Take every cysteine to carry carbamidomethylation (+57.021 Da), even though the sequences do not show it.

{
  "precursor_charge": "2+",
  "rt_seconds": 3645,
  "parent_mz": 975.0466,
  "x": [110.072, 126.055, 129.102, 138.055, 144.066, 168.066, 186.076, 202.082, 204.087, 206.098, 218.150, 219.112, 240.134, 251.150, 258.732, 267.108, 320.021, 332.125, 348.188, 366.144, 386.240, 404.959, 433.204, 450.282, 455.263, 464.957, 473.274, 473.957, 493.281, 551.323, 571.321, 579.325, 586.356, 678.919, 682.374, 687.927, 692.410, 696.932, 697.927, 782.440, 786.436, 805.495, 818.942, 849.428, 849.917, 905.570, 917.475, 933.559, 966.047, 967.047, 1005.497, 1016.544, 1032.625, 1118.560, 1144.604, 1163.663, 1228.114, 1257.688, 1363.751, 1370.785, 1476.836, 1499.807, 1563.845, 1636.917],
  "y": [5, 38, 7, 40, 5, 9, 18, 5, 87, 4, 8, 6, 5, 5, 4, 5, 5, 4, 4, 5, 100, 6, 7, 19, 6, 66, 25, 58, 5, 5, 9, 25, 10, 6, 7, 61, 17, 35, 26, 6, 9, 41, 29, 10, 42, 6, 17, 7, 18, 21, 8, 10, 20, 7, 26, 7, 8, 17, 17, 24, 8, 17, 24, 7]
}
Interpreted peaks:
218.150	y2 +AK
386.240	y4 +PA
473.274	y5 +S
586.356	y6 +L
786.436	y8 +AE
917.475	y9 +M
1016.544	y10 +V
1144.604	y11 +Q
1257.688	y12 +I
1499.807	y14 +EL
818.942	y15 2+ +H
450.282	b4
579.325	b5 +E
692.410	b6 +L
805.495	b7 +I
933.559	b8 +Q
1032.625	b9 +V
1163.663	b10 +M
1363.751	b12 +AE
682.374	b12 2+
1476.836	b13 +L
1563.845	b14 +S
129.102	y1-H2O
455.263	y5-H2O
966.047	precursor-H2O 2+
240.134	int(PAA)
251.150	int(IH)
267.108	int(HE)
493.281	int(IHEL)
110.072	Imm-H
Hits: {"KAIHELIQVMAELSPAAK": 0.99}
Formula: C87H149N23O25S | Monoisotopic mass: 1948.0816 Da | Mass error: -1.5 ppm | Bond coverage: 12 of 17 | Protein: Interferon gamma (IFNG, P01579) | Residues: 131-148 | Neutral mass: 1948.079 Da | Order not shown by the fragments: K1-I3, A11-E12, P15-A16, A17-K18

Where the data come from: Sampled organism(s): Homo sapiens. Cleavage enzyme: trypsin. Fragmentation mode: HCD.